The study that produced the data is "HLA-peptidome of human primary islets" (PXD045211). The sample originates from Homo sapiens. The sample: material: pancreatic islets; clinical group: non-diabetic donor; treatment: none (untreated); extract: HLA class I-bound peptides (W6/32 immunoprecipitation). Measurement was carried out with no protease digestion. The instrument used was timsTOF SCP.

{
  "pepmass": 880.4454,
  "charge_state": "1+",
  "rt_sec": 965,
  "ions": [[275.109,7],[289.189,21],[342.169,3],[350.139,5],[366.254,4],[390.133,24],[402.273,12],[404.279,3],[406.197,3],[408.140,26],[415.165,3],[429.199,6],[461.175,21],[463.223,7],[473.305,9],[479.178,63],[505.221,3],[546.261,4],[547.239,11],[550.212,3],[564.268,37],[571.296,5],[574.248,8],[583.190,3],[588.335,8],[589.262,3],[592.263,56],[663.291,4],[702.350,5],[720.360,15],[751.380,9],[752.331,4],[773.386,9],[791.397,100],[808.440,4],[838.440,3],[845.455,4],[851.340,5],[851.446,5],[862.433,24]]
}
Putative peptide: EYDALKAA
Reliability: very high
Alternatives: none in contention
PTMs: none
Mass error: +4.9 ppm
Matched intensity: 78%
Protein match: Leucine-rich repeat-containing protein 59 (LRRC59, Q96AG4)
Organism: Homo sapiens
Observed mass: 879.438 Da
Labelled peaks:
- 289.189: y3
- 350.139: YDA internal
- 402.273: y4
- 408.140: b3
- 461.175: b4-H2O
- 463.223: YDAL internal
- 473.305: y5
- 479.178: b4
- 564.268: a5
- 574.248: b5-H2O
- 588.335: y6
- 592.263: b5
- 702.350: b6-H2O
- 720.360: b6
- 773.386: b7-H2O
- 791.397: b7
- 862.433: precursor-H2O